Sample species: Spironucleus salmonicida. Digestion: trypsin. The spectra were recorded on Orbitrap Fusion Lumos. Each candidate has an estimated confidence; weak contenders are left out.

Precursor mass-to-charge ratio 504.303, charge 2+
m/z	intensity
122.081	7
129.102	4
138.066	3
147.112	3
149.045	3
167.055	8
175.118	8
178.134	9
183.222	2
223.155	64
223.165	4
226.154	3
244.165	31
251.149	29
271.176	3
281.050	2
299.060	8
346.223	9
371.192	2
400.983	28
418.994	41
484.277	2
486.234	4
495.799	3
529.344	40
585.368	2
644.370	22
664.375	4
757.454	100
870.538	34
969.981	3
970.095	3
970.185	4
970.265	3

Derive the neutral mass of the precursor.
1006.591 Da, where the mass equals 2 times (m/z − 1.00728).

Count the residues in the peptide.
It has 9 residues.

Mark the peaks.
175.118 (y(1)); 529.344 (y(5)); 644.370 (y(6)); 757.454 (y(7)); 870.538 (y(8)); 251.149 (b(2)); 271.176 (y(2)-NH3); 346.223 (b(3)-H2O); 223.155 (a(2)); 371.192 (int IDAA)

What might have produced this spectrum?
  HIIDAAVLR (prob. 99%)

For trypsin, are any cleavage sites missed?
It has none.

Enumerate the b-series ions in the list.
b2.

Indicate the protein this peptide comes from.
Uncharacterized protein (SS50377_16353, V6LHL0), residues 156 to 164.